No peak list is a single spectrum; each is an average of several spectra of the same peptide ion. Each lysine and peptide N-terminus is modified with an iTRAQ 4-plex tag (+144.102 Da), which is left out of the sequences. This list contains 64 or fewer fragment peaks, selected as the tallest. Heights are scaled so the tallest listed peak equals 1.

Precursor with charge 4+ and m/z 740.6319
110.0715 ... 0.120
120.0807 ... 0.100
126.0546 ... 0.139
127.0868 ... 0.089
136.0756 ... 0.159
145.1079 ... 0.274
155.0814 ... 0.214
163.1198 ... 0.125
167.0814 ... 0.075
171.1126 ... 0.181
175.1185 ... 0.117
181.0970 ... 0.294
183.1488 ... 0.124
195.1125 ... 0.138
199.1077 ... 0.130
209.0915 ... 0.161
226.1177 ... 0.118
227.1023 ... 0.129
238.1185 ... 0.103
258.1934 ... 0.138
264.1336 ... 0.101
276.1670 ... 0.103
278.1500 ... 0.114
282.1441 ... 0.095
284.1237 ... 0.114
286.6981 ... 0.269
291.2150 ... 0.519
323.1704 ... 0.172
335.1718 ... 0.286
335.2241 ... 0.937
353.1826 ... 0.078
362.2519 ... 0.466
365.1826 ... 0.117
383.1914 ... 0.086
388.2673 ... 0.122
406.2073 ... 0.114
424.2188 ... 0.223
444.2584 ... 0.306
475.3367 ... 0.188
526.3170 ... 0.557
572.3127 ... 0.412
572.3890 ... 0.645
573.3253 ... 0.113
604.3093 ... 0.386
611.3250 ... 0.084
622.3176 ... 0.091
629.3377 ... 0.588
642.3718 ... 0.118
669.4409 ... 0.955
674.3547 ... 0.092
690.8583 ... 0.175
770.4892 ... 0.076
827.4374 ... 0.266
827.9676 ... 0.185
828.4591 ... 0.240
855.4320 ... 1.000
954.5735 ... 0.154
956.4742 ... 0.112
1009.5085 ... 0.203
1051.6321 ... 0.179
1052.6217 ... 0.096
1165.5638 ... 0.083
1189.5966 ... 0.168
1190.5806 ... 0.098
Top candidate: LGEQGPEPGPTPPQT(ph)PTPPSTPPLAK
Reliability: 0.65
Also possible: LGEQGPEPGPTPPQTPT(ph)PPSTPPLAK (0.30)
The doubt is over which residue is modified.
Source protein: Rho GTPase-activating protein 17 (Arhgap17, Q3UIA2)
Taxon: Mus musculus
Assigned peaks, taking the likeliest candidate: y1+ (291.22), y2+ (362.25), y3+ (475.34), y4+ (572.39), y4++ (286.70), y5+ (669.44), y5++ (335.22), y6+ (770.49), y8+ (954.57), y9+ (1051.63), y9++ (526.32), b1+ (258.19), b3+ (444.26), b4+ (572.31), b5+ (629.34), b7+ (855.43), b9+ (1009.51), y15-H3PO4++ (827.97), b5-H2O+ (611.33), b11-H2O+ (1189.60), b11-NH3+ (1190.58), a7+ (827.44), internal-GP-CO (127.09), internal-GP (155.08), internal-PT-CO (171.11), internal-PT-H2O (181.10), internal-PP (195.11), internal-PT (199.11), internal-PE-H2O (209.09), internal-PQ (226.12), internal-PE (227.10), internal-PPS-H2O (264.13), internal-PPS (282.14), internal-GPE (284.12), internal-PPQ (323.17), internal-PGPT (353.18), internal-TPPS (383.19), internal-TPPQ (424.22), intact tag (145.11), b4+ 13C (573.33), y15-H3PO4++ 13C (828.46), y9+ 13C (1052.62)

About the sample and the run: The sample under study is from Mus musculus. Fragmentation method: HCD.